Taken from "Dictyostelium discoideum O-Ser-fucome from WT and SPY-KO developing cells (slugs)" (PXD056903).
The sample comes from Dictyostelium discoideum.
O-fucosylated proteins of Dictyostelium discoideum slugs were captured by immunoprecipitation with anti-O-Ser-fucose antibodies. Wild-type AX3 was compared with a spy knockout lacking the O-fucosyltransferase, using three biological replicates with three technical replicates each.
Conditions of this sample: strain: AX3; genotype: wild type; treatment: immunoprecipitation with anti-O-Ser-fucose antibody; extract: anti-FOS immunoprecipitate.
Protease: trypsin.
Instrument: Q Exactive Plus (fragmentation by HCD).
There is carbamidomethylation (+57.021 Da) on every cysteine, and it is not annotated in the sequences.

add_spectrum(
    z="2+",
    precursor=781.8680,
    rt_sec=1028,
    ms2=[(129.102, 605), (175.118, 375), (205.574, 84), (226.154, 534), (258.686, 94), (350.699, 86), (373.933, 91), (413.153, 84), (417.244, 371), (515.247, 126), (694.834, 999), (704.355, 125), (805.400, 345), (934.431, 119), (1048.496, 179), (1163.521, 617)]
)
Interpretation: SSPKDNETTADLER [0.99]
Calculated mass: 1561.7220 Da; Organism: Dictyostelium discoideum; Observed mass: 1561.721 Da; Stretches of unproven order: P3-K4, T9-D11, L12-E13
Annotation: 175.118 is y1; 226.154 is int PK; 417.244 is y3; 515.247 is b5; 694.834 is y12++; 704.355 is y6; 805.400 is y7; 934.431 is y8; 1048.496 is y9; 1163.521 is y10